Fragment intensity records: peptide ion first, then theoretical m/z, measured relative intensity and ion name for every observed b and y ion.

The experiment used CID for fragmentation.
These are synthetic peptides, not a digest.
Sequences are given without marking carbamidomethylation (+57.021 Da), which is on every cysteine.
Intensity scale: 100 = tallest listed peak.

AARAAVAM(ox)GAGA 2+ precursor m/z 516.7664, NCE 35
275.14	2	y(4)
370.22	2	b(4)
408.21	25	b(9)^2+
422.17	12	y(5)
441.26	3	b(5)
443.73	100	b(10)^2+
445.73	4	y(10)^2+
472.24	65	b(11)^2+
481.25	6	y(11)^2+
493.21	2	y(6)
611.36	12	b(7)
663.31	1	y(8)
758.40	9	b(8)
815.42	3	b(9)
886.46	9	b(10)

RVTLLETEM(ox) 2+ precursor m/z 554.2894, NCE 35
166.05	22	y(1)
256.18	4	b(2)
292.20	5	b(5)^2+
295.10	13	y(2)
357.22	7	b(3)
396.14	55	y(3)
407.25	5	b(7)^2+
470.31	28	b(4)
471.77	12	b(8)^2+
525.19	72	y(4)
583.39	100	b(5)
638.27	21	y(5)
712.44	88	b(6)
751.35	7	y(6)
813.48	34	b(7)
852.40	4	y(7)
942.53	79	b(8)

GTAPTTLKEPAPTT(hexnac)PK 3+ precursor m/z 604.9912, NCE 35
373.70	6	y(5)^2+
450.25	2	b(9)^2+
457.75	11	y(7)^2+
522.27	4	y(8)^2+
529.26	100	b(6)
534.29	12	b(11)^2+
582.82	1	b(12)^2+
586.31	5	y(9)^2+
642.86	5	y(10)^2+
693.38	4	y(11)^2+
743.90	3	y(12)^2+
746.39	16	y(5)
792.43	35	y(13)^2+
827.95	16	y(14)^2+
899.48	4	b(9)
914.48	4	y(7)
1067.57	2	b(11)

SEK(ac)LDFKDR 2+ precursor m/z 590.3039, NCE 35
175.12	6	y(1)
217.08	4	b(2)
290.15	7	y(2)
387.19	46	b(3)
418.24	10	y(3)
482.27	100	y(7)^2+
500.27	6	b(4)
546.79	6	y(8)^2+
565.31	49	y(4)
615.30	8	b(5)
680.34	69	y(5)
762.37	3	b(6)
793.42	64	y(6)
963.53	22	y(7)
1005.49	20	b(8)

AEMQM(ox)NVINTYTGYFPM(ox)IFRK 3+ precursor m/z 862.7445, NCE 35
332.13	2	b(3)
404.23	7	y(6)^2+
477.77	6	y(7)^2+
559.30	2	y(8)^2+
563.37	2	y(4)
587.81	9	y(9)^2+
607.22	6	b(5)
638.33	6	y(10)^2+
710.40	6	y(5)
719.86	6	y(11)^2+
721.26	4	b(6)
770.39	11	y(12)^2+
807.45	15	y(6)
820.33	22	b(7)
827.41	24	y(13)^2+
883.95	100	y(14)^2+
933.42	22	b(8)
954.52	6	y(7)
990.51	52	y(16)^2+
1047.46	6	b(9)
1064.02	74	y(17)^2+
1117.59	2	y(8)
1128.05	35	y(18)^2+
1174.61	6	y(9)
1193.57	41	y(19)^2+
1220.56	2	b(20)^2+
1275.66	4	y(10)
1412.62	9	b(12)

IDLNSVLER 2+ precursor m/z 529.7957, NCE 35
175.12	14	y(1)
229.12	50	b(2)
304.16	27	y(2)
342.20	18	b(3)
415.74	45	y(7)^2+
417.25	77	y(3)
456.25	23	b(4)
473.25	14	y(8)^2+
516.31	41	y(4)
603.35	73	y(5)
642.35	18	b(6)
717.39	91	y(6)
755.43	5	b(7)
830.47	100	y(7)
945.50	27	y(8)